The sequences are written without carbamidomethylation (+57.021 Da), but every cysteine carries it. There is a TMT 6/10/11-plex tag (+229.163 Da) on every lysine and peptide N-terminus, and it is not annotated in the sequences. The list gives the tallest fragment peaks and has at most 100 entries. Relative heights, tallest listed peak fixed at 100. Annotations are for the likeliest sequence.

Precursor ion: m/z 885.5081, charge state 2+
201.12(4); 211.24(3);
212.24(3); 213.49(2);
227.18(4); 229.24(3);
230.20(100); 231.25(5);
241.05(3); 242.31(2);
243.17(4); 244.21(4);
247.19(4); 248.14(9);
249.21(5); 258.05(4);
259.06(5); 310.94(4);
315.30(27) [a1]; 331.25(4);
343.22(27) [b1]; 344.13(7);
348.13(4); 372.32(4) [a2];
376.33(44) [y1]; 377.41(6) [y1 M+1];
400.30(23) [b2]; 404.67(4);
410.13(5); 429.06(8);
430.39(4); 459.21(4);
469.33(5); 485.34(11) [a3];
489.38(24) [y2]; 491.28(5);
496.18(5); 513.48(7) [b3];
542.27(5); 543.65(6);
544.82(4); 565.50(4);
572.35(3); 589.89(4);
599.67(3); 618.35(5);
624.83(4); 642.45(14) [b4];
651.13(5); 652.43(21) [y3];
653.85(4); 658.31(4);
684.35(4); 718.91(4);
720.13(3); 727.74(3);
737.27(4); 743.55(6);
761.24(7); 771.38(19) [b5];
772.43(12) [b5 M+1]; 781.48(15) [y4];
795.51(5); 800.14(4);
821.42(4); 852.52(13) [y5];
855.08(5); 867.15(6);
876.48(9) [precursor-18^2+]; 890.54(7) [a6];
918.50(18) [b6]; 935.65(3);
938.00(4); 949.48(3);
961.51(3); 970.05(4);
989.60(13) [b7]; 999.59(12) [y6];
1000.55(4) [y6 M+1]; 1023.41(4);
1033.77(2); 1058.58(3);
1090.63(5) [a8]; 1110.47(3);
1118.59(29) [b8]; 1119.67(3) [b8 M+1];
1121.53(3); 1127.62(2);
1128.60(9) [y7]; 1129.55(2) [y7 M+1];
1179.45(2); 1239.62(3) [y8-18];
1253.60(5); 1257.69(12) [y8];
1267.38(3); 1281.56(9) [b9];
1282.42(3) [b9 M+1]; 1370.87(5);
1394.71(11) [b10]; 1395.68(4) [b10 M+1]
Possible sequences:
#1 IGIEEFAEYLK, 99%
Modifications: only the fixed ones | Formula: C78[13C]8H134N14[15N]2O23 | Calculated monoisotopic mass: 1769.0017 Da | Mass error: -0.0 ppm | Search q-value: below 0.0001 | Taxon: Mus musculus | Neutral mass: 1769.002 Da

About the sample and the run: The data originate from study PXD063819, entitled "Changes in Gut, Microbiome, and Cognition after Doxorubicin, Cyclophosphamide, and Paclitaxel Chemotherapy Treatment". The sample originates from Mus musculus. Enzyme used for proteolysis: trypsin. Recorded on Orbitrap Eclipse. Fragment tolerance: 0.5 m/z.